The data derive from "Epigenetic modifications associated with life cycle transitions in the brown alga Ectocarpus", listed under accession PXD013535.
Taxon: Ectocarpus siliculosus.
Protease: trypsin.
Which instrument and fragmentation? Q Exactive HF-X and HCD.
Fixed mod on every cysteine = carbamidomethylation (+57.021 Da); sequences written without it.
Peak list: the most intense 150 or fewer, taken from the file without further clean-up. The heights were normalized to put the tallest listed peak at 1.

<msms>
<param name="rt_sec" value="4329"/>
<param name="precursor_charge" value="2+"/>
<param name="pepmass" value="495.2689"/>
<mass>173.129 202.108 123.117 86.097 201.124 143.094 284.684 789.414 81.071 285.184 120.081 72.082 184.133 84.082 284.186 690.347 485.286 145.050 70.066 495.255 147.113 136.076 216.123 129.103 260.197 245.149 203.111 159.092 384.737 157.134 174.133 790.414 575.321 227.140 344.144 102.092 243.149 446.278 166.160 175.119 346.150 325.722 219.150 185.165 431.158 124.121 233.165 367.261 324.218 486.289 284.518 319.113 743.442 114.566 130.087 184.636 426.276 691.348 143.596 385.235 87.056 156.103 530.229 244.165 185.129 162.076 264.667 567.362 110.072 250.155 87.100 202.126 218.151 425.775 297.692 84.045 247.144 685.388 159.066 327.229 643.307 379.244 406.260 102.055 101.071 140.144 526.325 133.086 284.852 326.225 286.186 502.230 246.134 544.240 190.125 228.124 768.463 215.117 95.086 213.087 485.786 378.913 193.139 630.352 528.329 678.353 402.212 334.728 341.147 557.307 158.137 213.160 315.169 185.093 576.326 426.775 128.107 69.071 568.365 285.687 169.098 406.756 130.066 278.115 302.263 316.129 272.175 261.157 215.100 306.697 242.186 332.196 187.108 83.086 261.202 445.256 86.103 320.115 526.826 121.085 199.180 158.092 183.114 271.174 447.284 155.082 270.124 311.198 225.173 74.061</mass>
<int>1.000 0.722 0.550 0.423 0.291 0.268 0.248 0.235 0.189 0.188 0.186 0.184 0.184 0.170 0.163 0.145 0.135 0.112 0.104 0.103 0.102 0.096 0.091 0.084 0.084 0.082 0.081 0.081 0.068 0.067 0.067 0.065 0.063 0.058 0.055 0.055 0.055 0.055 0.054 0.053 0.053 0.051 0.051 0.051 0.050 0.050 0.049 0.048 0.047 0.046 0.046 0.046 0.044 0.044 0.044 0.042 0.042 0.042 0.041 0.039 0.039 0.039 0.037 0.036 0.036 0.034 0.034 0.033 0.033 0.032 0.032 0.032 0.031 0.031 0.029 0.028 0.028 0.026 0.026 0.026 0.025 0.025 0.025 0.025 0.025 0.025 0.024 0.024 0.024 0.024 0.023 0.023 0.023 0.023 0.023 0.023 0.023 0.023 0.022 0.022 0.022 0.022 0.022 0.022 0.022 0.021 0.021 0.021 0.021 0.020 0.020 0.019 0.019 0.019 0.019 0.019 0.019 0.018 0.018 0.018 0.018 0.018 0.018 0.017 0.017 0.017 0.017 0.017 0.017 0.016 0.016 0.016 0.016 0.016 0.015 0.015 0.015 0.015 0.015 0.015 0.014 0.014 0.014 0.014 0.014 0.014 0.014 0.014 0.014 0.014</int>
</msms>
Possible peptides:
- SLVDEWLK, 99%
Molecular formula: C46H72N10O14
Monoisotopic mass: 988.5229 Da
Error: +0.3 ppm
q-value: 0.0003
Taxon: Ectocarpus siliculosus
Identified fragments: a2 at 173.129, imm L/I at 86.097, b2 at 201.124, y6 at 789.414, imm V at 72.082, imm K-NH3 at 84.082, y5 at 690.347, y1 at 147.113, y1-H2O at 129.103, y2 at 260.197, imm W at 159.092, a2+i at 174.133, y6+i at 790.414, y4 at 575.321, int. VDE at 344.144, y3 at 446.278, int. DEW at 431.158, y1-NH3 at 130.087, y5+i at 691.348, int. VDEW at 530.229, imm L/I+i at 87.100, b2+i at 202.126, imm E-H2O at 84.045, imm E at 102.055, int. DEWL at 544.240, y4-H2O at 557.307, y4+i at 576.326, y2-H2O at 242.186, y2+i at 261.202, b2-H2O at 183.114, y3+i at 447.284